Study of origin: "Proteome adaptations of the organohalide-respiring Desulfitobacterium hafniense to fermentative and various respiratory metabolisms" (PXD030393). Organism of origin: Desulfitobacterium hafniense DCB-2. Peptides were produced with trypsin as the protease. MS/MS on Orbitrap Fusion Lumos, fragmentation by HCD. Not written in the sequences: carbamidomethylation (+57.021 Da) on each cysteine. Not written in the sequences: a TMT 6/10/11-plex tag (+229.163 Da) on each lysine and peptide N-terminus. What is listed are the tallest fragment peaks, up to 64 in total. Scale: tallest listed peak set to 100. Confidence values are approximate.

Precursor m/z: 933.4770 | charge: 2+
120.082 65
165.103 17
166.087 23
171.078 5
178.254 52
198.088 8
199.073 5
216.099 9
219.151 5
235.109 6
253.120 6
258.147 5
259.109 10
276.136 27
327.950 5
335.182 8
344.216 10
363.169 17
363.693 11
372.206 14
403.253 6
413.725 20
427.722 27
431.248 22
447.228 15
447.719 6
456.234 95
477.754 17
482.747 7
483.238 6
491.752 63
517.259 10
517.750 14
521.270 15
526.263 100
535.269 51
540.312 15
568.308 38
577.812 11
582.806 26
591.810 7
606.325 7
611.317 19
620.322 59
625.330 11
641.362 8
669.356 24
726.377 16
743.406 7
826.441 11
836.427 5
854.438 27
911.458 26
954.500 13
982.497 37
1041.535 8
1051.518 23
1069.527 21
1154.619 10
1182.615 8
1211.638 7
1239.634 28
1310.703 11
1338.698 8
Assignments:
y1	166.087
y2	253.120
b1	344.216
b2	431.248
b3	568.308
b4	669.356
b5	726.377
b6	854.438
b7	911.458
b8	982.497
b8++	491.752
b9	1069.527
b9++	535.269
b10	1182.615
b10++	591.810
b11	1239.634
b11++	620.322
b12	1338.698
y2-H2O	235.109
y3-H2O	363.169
b6-H2O	836.427
b8-H2O++	482.747
b8-NH3++	483.238
b9-H2O	1051.518
b9-H2O++	526.263
b10-H2O++	582.806
b11-H2O++	611.317
a2	403.253
a3	540.312
a4	641.362
a6	826.441
a8	954.500
a9	1041.535
a10	1154.619
a11	1211.638
a12	1310.703
internal QS-H2O	198.088
internal QS	216.099
internal SLG	258.147
internal FQ	276.136
immonium F	120.082
Possible sequences:
* NSHTGQGASLGVFQSF (99%)
PTMs: only the fixed ones
Molecular formula: C79[13C]4H125N22[15N]O26
Monoisotopic mass: 1864.9271 Da
Precursor error: +6.6 ppm
Backbone bonds with an ion: 14 of 15
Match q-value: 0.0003
Protein match: Major facilitator superfamily MFS_1 (Dhaf_3226, B8G1J2)
Neutral mass: 1864.939 Da
Termini: one end was not made by the enzyme
Residues whose order the peaks leave open: F13-Q14